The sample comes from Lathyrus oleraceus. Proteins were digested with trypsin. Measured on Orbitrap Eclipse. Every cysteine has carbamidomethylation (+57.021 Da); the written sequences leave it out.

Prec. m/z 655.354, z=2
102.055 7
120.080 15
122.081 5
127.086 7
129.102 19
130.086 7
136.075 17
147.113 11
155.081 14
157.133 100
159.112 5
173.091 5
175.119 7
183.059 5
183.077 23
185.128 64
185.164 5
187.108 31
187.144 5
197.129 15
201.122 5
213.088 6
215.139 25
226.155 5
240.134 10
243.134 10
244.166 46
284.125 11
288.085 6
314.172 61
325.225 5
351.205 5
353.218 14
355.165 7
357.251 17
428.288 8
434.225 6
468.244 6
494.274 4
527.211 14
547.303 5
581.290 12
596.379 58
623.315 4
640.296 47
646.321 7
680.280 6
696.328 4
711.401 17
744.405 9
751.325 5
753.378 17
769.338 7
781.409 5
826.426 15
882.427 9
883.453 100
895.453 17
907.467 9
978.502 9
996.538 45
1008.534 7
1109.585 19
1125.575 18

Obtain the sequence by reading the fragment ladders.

Precursor neutral mass is 1308.693 Da (m/z 655.354, charge state 2+).

From a start of water plus a proton (19.018), the y ions read from the C-terminal end:
y1 147.113: +128.095 = K
y2 244.166: +97.053 = P
y3 357.251: +113.085 = L/I
y4 428.288: +71.037 = A
y6 596.379: +168.091 = a gap consistent with A + P
y7 711.401: +115.022 = D
y8 826.426: +115.025 = D
y9 883.453: +57.027 = G
y10 996.538: +113.085 = L/I
y11 1125.575: +129.037 = E
Gap between the last y ion and the whole peptide (MH+): 184.13 = a gap consistent with A + L/I

b ladder (N-terminus first), start = proton (1.007):
b2 185.128: +184.121 = a gap consistent with A + L/I
b3 314.172: +129.044 = E
b 882.427: +568.255 = a gap (residues unknown)

These steps get as far as [184.121]ELGDD[168.091]ALPK, leaving the gaps open. Mass does not tell L from I, so L stands for either.

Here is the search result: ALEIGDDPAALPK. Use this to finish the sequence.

Gap 184.121 -> AL (184.121)
Gap 168.091 -> PA (168.090)
Peptide mass: 1308.693 Da (calculated).

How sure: 99%
Marked peaks:
102.055  immonium E
129.102  y1-H2O
130.086  y1-NH3
147.113  y1
157.133  a2
185.128  b2
213.088  int(DP)
215.139  int(LE-CO)
226.155  y2-H2O
240.134  int(PAA)
243.134  int(LE)
244.166  y2
284.125  int(DPA)
288.085  int(GDD)
314.172  b3
353.218  int(PAAL)
357.251  y3
428.288  y4
581.290  b6-H2O
596.379  y6
696.328  b7-H2O
711.401  y7
826.426  y8
882.427  b9
883.453  y9
996.538  y10
1125.575  y11